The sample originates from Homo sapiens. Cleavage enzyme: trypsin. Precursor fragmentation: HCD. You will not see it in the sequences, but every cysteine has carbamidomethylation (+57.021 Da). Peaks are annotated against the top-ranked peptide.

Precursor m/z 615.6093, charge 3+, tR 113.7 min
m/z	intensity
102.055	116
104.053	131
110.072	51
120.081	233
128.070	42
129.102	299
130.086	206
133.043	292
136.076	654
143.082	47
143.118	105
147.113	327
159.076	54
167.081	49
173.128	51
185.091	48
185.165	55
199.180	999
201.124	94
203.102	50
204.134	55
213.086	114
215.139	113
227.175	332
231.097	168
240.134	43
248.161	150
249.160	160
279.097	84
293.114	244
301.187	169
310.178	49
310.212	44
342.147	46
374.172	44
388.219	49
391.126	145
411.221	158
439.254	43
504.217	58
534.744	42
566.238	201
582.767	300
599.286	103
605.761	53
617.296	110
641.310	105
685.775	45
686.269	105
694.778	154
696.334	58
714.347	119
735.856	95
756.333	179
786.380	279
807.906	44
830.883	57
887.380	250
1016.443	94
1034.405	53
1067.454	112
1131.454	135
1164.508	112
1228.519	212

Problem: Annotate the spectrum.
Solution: 147.113 [y1 +K], 248.161 [y2 +T], 411.221 [y3 +Y], 641.310 [y5 +TE], 756.333 [y6 +D], 887.380 [y7 +M], 1034.405 [y8 +M(ox)], 1131.454 [y9 +P], 566.238 [y9++], 1228.519 [y10 +P], 694.778 [y11++ +C], 227.175 [b2 +LL], 617.296 [b5 +TEC], 714.347 [b6 +P], 129.102 [y1-H2O], 130.086 [y1-NH3], 605.761 [y10-H2O++], 685.775 [y11-H2O++], 686.269 [y11-NH3++], 310.212 [b3-H2O], 439.254 [b4-H2O], 599.286 [b5-H2O], 696.334 [b6-H2O], 199.180 [a2], 203.102 [int TE-CO], 213.086 [int TE-H2O], 215.139 [int LT], 231.097 [int TE], 293.114 [int EY], 342.147 [int PPM(ox)], 391.126 [int TEC], 102.055 [imm. E], 104.053 [imm. M], 133.043 [imm. C(cam)], 136.076 [imm. Y]

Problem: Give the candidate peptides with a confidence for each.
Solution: LLTECPPM(ox)MDTEYTK
Conf.: 0.95
Other possibilities: none in contention